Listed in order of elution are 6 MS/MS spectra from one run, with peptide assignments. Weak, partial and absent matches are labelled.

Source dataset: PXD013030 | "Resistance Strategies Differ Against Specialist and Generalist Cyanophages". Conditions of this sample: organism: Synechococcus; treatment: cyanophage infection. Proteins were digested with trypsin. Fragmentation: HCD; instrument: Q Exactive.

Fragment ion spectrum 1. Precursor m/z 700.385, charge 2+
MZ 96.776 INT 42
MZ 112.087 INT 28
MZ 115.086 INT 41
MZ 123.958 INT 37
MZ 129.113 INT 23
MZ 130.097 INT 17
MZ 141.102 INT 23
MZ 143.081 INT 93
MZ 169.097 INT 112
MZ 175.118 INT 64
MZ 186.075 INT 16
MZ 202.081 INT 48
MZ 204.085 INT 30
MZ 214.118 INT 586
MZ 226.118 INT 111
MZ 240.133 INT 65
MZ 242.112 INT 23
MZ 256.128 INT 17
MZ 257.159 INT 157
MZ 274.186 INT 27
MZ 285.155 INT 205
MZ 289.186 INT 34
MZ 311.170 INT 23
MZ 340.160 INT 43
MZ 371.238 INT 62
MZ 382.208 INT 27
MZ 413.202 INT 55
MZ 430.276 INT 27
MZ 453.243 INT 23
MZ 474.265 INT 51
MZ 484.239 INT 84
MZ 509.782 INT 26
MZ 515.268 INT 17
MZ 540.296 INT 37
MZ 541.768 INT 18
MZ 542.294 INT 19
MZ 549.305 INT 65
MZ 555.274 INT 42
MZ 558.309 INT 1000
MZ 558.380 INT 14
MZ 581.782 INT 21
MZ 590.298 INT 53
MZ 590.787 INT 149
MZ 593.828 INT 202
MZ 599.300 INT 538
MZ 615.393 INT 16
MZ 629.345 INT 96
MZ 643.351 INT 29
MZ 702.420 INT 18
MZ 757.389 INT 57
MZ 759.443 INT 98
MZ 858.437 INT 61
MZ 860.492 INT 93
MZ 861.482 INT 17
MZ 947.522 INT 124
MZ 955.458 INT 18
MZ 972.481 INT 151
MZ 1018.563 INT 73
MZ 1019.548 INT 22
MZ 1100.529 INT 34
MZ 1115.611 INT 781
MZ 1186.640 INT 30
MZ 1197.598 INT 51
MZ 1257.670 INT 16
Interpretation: AAAAPASTGSK(+57.02)GVVR
Confidence in the match: likely
Assigned peaks:
y(1) 175.118
y(2) 274.186
y(4) 430.276
y(5) 615.393
y(6) 702.420
y(7) 759.443
y(8) 860.492
y(9) 947.522
y(9)++ 474.265
y(10) 1018.563
y(10)++ 509.782
y(11) 1115.611
y(11)++ 558.309
y(12) 1186.640
y(12)++ 593.828
y(13)++ 629.345
b(2) 143.081
b(3) 214.118
b(4) 285.155
b(5) 382.208
b(6) 453.243
y(2)-NH3 257.159
y(11)-H2O++ 549.305
a(2) 115.086
internal-AP-CO 141.102
internal-AP 169.097
internal-AAP 240.133
internal-PAS 256.128
internal-AAAP 311.170
imm(R-NH3) 112.087
imm(R) 129.113

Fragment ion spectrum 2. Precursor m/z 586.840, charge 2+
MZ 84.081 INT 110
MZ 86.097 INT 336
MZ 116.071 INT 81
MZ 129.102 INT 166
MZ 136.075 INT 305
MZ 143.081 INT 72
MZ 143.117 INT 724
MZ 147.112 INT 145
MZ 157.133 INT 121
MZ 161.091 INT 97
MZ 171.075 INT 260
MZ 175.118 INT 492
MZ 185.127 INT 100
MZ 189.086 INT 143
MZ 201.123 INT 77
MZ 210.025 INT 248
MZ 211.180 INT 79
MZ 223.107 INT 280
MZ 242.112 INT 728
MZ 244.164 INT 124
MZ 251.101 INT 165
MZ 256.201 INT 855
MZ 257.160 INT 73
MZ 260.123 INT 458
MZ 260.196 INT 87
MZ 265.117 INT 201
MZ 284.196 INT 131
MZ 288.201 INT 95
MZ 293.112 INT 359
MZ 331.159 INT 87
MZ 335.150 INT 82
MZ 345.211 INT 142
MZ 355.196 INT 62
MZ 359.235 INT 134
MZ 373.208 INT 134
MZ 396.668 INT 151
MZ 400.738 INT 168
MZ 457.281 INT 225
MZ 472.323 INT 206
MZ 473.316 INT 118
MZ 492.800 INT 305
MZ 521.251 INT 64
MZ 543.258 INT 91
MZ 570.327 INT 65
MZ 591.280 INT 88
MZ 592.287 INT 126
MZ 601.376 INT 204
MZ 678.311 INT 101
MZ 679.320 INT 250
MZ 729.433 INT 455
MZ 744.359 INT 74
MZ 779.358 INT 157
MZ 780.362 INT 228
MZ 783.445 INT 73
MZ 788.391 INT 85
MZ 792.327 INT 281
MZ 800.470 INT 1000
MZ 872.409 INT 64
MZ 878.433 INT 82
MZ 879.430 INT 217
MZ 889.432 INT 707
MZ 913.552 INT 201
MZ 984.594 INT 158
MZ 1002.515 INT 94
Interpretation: STAIAQQK(+57.02)IR
Confidence in the match: very likely
Cleavages seen: 8 of 9
Assigned peaks:
y(1) 175.118
y(2) 288.201
y(3) 473.316
y(4) 601.376
y(5) 729.433
y(6) 800.470
y(6)++ 400.738
y(7) 913.552
y(7)++ 457.281
y(8) 984.594
y(8)++ 492.800
b(2) 189.086
b(3) 260.123
b(4) 373.208
y(6)-NH3 783.445
b(2)-H2O 171.075
b(3)-H2O 242.112
b(4)-H2O 355.196
a(2) 161.091
a(4) 345.211
internal-AI-CO 157.133
internal-AI 185.127
imm(L/I) 86.097

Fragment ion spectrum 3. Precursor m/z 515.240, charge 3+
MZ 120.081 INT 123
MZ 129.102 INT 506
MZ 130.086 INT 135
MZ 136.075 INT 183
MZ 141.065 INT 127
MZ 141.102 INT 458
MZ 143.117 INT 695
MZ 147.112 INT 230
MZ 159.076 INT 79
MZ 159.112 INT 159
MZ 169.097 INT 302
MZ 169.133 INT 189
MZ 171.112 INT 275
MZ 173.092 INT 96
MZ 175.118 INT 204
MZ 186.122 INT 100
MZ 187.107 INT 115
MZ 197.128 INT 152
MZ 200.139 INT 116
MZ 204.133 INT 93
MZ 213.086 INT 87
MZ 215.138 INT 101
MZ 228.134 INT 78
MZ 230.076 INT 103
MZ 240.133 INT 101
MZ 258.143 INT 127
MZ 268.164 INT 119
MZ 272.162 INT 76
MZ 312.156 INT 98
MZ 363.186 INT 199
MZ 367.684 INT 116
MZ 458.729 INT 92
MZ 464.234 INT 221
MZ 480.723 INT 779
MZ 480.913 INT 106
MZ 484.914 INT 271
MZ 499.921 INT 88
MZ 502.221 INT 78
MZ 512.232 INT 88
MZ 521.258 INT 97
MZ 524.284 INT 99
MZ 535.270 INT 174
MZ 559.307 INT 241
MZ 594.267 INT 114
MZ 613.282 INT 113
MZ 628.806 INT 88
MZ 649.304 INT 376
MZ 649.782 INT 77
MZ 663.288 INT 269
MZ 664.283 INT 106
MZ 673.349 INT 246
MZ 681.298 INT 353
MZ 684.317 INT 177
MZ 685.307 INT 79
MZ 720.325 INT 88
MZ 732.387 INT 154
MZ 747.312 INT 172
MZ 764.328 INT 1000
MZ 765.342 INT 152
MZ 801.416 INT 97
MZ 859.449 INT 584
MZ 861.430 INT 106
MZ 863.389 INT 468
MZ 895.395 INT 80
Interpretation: (+57.02)-KYGMGSVDNATSEK
Confidence in the match: toss-up
Not ruled out: K(+57.02)YGMGSVDNATSEK (toss-up)
Assigned peaks for the first candidate:
y(1) 147.112
y(3) 363.186
y(4) 464.234
y(5) 535.270
y(6) 649.304
b(1) 186.122
b(5) 594.267
b(6) 681.298
b(8) 895.395
y(1)-H2O 129.102
y(1)-NH3 130.086
y(2)-H2O 258.143
y(3)-H2O++ 173.092
y(7)-NH3 747.312
b(6)-H2O 663.288
imm(Y) 136.075

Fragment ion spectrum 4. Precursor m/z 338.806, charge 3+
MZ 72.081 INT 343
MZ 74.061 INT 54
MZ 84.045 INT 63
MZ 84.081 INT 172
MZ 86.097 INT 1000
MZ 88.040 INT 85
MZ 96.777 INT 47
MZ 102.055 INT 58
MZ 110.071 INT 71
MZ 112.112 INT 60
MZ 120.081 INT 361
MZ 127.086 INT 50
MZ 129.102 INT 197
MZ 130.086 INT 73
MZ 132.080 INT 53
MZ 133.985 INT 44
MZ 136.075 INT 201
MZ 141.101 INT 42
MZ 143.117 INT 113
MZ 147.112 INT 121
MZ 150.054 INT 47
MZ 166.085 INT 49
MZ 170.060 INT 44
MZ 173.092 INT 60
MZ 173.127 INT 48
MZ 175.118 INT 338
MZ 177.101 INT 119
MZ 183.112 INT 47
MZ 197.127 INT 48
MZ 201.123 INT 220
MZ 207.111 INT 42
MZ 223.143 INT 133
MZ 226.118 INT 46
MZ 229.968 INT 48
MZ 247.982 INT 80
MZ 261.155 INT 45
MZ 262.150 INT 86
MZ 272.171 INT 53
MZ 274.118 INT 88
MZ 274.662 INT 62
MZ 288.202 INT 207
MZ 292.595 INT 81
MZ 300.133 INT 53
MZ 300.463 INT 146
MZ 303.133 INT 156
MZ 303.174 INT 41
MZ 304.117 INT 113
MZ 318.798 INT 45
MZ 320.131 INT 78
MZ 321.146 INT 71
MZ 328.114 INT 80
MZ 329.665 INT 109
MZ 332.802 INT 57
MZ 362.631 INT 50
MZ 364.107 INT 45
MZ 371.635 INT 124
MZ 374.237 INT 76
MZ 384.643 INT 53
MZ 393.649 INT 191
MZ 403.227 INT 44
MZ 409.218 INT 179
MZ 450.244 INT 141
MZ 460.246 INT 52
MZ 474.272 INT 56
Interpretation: DLTDEDLR plus a calcium ion in place of two protons (+37.947 Da), site not determined
Confidence in the match: toss-up
Assigned peaks:
y(1) 175.118
y(2) 288.202
y(3) 403.227
y(6)++ 393.649
y(7)+++ 300.463
y(6)-H2O++ 384.643
a(1) 88.040
a(2) 201.123
precursor-H2O+++ 332.802
imm(T) 74.061
imm(E-H2O) 84.045
imm(L/I) 86.097
imm(E) 102.055

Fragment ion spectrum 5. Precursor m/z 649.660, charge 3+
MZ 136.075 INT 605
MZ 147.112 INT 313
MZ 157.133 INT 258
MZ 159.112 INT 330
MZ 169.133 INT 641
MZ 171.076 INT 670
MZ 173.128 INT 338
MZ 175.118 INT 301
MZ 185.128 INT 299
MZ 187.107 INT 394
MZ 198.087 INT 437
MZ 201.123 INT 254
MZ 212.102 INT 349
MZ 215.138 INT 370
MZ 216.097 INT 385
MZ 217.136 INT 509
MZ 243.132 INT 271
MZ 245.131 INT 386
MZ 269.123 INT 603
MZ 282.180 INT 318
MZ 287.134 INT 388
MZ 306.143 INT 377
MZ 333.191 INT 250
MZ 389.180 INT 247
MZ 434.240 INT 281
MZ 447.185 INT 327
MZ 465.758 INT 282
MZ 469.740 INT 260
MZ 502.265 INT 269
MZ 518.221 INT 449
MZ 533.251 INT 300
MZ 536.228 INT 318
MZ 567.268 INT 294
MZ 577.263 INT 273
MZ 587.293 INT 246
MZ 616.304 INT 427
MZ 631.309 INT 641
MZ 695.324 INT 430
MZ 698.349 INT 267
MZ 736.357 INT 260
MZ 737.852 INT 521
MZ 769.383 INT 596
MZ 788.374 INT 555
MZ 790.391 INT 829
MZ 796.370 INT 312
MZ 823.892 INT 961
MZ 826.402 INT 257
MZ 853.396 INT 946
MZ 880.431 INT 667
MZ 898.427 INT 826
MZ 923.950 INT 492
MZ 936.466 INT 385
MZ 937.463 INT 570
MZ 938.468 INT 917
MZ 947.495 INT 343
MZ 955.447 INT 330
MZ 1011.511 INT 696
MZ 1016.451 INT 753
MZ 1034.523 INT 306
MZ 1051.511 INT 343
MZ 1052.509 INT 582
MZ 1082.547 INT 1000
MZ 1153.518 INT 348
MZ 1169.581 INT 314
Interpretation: ISVATHALHYGTGAFGGMR as its M+1 isotope
Confidence in the match: near certain
Cleavages seen: 11 of 18
Assigned peaks:
y(1) 175.118
y(5) 567.268
y(7) 695.324
y(8) 796.370
y(9) 853.396
y(10) 1016.451
y(11) 1153.518
y(11)++ 577.263
y(14)++ 737.852
y(15)++ 788.374
y(16)++ 823.892
b(2) 201.123
b(9)++ 465.758
b(3)-H2O 282.180
a(2) 173.128
internal-GTG-H2O 198.087
internal-GTG 216.097
internal-GTGA 287.134
imm(Y) 136.075

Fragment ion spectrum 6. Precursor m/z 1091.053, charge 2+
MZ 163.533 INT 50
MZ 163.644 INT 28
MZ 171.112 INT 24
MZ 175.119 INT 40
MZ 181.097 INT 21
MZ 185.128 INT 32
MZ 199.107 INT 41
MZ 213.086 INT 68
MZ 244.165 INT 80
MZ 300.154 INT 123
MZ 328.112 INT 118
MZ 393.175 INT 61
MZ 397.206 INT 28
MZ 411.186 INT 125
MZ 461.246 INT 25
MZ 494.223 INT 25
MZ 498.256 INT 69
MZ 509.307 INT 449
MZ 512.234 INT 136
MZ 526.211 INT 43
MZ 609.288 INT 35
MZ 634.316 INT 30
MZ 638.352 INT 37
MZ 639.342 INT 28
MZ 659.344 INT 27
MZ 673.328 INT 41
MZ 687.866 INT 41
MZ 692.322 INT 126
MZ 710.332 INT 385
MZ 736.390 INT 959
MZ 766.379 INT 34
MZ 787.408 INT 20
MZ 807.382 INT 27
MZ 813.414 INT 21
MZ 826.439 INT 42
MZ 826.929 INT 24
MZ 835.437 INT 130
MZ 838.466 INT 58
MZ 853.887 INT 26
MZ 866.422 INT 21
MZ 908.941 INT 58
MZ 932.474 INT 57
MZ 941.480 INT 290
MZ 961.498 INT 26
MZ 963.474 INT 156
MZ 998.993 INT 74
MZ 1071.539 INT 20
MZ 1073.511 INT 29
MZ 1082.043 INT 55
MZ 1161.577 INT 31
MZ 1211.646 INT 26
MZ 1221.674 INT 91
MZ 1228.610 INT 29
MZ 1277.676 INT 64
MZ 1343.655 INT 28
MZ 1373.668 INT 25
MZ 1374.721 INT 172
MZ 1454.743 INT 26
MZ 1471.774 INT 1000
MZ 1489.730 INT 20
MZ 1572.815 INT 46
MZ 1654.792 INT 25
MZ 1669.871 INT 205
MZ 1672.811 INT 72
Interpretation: IADPDPTPPPENVSLEPPAPK
Confidence in the match: near certain
Cleavages seen: 12 of 20 | Cleavage: one end was not made by the enzyme
Assigned peaks:
y(2) 244.165
y(5) 509.307
y(6) 638.352
y(8) 838.466
y(12) 1277.676
y(12)++ 639.342
y(13) 1374.721
y(13)++ 687.866
y(14) 1471.774
y(14)++ 736.390
y(15) 1572.815
y(16) 1669.871
y(16)++ 835.437
y(18)++ 941.480
y(19)++ 998.993
b(2) 185.128
b(3) 300.154
b(4) 397.206
b(5) 512.234
b(6) 609.288
b(7) 710.332
b(8) 807.382
b(13) 1343.655
b(16) 1672.811
y(14)-NH3 1454.743
y(16)-H2O++ 826.439
y(16)-NH3++ 826.929
y(18)-H2O++ 932.474
b(5)-H2O 494.223
b(7)-H2O 692.322
b(16)-H2O 1654.792
precursor-H2O++ 1082.043
internal-PT-CO 171.112
internal-PT-H2O 181.097
internal-PT 199.107
internal-DP 213.086
internal-DPD 328.112
internal-PDPT 411.186
internal-PPPENV 634.316